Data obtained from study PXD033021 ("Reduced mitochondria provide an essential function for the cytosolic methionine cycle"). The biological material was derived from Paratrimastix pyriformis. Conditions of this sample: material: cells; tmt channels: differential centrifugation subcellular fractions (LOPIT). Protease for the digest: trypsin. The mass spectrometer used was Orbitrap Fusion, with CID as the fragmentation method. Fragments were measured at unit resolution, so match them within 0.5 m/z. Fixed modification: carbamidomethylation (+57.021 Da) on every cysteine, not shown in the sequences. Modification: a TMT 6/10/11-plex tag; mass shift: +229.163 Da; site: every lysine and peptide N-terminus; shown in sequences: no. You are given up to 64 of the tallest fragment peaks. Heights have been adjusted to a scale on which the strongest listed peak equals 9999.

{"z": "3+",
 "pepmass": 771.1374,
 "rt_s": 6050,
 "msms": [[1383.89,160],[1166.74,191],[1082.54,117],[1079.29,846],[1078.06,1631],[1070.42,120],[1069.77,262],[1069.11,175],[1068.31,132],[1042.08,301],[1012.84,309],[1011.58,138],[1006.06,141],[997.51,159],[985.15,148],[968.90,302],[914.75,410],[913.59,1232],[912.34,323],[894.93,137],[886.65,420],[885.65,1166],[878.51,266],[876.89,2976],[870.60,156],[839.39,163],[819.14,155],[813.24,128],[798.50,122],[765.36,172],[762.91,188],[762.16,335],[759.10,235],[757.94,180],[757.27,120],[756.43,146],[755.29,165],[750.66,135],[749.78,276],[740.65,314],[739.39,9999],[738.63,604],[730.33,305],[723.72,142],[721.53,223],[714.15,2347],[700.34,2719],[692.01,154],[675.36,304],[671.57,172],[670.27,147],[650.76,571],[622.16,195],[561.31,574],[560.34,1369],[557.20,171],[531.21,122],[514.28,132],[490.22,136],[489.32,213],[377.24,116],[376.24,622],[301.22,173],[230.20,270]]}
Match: AQQLQDVGKPLDAIK
Certainty: secure, 99%
Other contenders: none
Modifications: only the fixed ones; Calculated mass: 2310.3880 Da; Precursor error: +1.0 ppm; Backbone bonds with an ion: 9 of 14; Protein: Uncharacterized protein (PAPYR_1179, A0ABQ8UW89); Residues: 12-26; Species: Paratrimastix pyriformis; Observed mass: 2310.390 Da
Fragment ions: 376.24 is y1; 377.24 is y1 isotope; 489.32 is y2; 560.34 is y3; 561.31 is y3 isotope; 650.76 is y8²⁺; 675.36 is y4; 700.34 is y9²⁺; 714.15 is b9²⁺; 876.89 is b12²⁺; 878.51 is y12²⁺; 885.65 is y6; 886.65 is y6 isotope; 912.34 is b13²⁺; 913.59 is b6; 914.75 is b6 isotope; 968.90 is b14²⁺; 1069.77 is b8